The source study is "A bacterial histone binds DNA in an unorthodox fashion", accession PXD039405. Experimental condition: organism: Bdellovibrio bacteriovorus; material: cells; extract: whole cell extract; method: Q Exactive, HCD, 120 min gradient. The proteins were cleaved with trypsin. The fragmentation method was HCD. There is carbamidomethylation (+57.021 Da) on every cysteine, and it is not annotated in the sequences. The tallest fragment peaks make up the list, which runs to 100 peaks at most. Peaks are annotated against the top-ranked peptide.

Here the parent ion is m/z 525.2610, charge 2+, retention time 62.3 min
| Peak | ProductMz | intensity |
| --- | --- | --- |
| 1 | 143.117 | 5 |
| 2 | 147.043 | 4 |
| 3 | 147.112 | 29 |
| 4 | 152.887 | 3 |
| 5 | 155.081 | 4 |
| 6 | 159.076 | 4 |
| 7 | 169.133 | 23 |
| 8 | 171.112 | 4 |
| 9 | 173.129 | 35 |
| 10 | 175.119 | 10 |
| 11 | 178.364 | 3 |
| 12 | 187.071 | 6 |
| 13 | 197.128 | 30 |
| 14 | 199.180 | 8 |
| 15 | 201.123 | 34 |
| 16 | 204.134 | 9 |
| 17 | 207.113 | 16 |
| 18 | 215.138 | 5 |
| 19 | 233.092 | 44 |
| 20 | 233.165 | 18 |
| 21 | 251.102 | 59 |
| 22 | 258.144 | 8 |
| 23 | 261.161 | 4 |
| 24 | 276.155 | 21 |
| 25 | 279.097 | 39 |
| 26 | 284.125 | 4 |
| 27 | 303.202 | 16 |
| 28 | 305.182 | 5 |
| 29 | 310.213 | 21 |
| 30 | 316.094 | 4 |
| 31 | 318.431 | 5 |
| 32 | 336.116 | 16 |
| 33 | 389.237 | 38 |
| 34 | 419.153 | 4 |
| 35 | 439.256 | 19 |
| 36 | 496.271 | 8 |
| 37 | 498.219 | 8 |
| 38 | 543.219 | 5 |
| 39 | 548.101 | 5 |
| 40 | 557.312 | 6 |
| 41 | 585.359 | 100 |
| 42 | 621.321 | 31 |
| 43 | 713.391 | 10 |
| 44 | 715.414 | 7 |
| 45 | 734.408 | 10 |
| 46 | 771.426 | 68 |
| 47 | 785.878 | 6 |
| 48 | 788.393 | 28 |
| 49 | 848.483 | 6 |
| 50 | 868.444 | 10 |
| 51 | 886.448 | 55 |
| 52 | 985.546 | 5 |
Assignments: 147.112 y1 | 276.155 y2 | 389.237 y3 | 585.359 y5 | 771.426 y7 | 886.448 y8 | 279.097 b2 | 336.116 b3 | 258.144 y2-H2O | 868.444 y8-H2O | 251.102 a2 | 159.076 int GE-CO | 169.133 int PV-CO | 187.071 int GE | 197.128 int PV | 284.125 int GEP | 310.213 int PVL | 439.256 int EPVL
Putative peptide: YDGEPVLEK
Match confidence: almost certain, 99%
Next best: nothing close
Chemical formula: C47H72N10O17
Precursor mass error: -0.2 ppm
Matched intensity: 59%
Protein match: Alpha/beta hydrolase (B9G79_00020, A0A1Z3N3L0)
Neutral mass: 1048.507 Da